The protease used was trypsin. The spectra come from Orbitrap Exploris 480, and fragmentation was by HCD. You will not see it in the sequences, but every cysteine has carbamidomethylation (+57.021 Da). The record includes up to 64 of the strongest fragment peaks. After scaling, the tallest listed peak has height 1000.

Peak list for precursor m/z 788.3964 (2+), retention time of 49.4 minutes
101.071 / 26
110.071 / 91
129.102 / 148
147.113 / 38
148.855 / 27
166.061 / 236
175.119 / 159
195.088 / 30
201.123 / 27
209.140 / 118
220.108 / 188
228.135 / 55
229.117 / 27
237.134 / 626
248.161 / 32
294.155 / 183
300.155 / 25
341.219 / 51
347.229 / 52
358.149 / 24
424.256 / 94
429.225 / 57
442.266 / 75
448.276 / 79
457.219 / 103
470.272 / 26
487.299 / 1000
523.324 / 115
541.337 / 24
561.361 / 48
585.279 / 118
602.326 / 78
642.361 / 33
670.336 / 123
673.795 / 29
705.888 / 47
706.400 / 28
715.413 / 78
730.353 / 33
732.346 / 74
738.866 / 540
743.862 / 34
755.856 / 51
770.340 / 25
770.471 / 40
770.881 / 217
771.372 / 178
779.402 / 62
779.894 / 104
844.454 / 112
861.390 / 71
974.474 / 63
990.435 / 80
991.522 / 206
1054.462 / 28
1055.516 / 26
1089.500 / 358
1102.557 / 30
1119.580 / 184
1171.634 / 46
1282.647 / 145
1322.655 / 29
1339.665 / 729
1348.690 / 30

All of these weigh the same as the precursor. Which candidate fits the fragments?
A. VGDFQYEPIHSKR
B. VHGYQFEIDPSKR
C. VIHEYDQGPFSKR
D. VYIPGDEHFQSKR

B. Counting the matched b and y ions gives 2 for A, 19 for B, 2 for C and 2 for D.

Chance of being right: 99%
Peak labels:
101.071,Imm-Q
110.071,Imm-H
175.119,y1
195.088,int. HG
201.123,int. ID-CO
209.140,a2
229.117,int. ID
237.134,b2
294.155,b3
358.149,int. HGY
429.225,a4
457.219,b4
470.272,y4-NH3
487.299,y4
585.279,b5
602.326,y5
670.336,y11²⁺
715.413,y6
730.353,y12-NH3²⁺
732.346,b6
738.866,y12²⁺
779.402,p-H2O²⁺
779.894,p-NH3²⁺
844.454,y7
861.390,b7
974.474,b8
991.522,y8
1089.500,b9
1102.557,y9-NH3
1119.580,y9
1282.647,y10
1339.665,y11